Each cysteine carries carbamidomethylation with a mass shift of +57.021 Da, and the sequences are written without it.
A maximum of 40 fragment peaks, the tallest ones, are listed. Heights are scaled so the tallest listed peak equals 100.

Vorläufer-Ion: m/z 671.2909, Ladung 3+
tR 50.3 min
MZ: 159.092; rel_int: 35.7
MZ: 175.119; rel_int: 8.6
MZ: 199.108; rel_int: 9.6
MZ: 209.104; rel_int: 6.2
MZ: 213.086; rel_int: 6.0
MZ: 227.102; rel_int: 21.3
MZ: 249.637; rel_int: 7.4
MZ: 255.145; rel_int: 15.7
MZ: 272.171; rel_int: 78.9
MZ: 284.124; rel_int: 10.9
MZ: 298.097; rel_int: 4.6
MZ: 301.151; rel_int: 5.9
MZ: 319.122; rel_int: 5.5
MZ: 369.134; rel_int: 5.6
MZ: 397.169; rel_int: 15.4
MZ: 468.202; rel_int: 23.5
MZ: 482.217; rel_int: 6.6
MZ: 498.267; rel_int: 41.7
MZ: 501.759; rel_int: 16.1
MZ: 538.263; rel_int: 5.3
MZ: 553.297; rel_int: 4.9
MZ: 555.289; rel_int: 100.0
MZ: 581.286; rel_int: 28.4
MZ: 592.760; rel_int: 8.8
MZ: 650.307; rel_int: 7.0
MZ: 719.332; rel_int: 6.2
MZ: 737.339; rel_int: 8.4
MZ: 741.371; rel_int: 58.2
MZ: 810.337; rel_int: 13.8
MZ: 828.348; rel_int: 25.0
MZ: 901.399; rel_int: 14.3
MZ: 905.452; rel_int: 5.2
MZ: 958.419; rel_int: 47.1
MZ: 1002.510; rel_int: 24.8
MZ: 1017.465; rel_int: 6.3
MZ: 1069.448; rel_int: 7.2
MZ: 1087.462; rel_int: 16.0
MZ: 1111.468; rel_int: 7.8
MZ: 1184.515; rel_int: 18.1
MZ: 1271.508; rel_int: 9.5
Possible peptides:
1. VCHALCSPEGCWGPEPR [99%]
Precursor error: +0.5 ppm
Bonds covered: 12 of 16
Protein match: Epidermal growth factor receptor (EGFR, P00533)
Residues: 505-521
Species: Homo sapiens
Measured neutral mass: 2010.851 Da
Order taken from the database: V1-H3, C6-S7, P14-E15
Peak annotations:
ion	m/z
Imm-W	159.092
y1	175.119
int(PE-CO)	199.108
int(HA)	209.104
int(PE)	227.102
y4 2+	249.637
y2-NH3	255.145
y2	272.171
int(PEG)	284.124
int(CH)	298.097
int(CHA)	369.134
b3	397.169
b4	468.202
int(CHAL)	482.217
y4	498.267
y5-NH3	538.263
y5	555.289
b5	581.286
y10 2+	592.760
y6	741.371
b7-H2O	810.337
b7	828.348
y7	901.399
y8	958.419
y9-H2O	1069.448
y9	1087.462
b10	1111.468
y10	1184.515
b11	1271.508

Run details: Source species: Homo sapiens. Experimental condition: material: cells; genotype: wild type EGFR; extract: EGFR immunoprecipitate; method: AP-MS, Q Exactive. MS2 fragmentation method: HCD.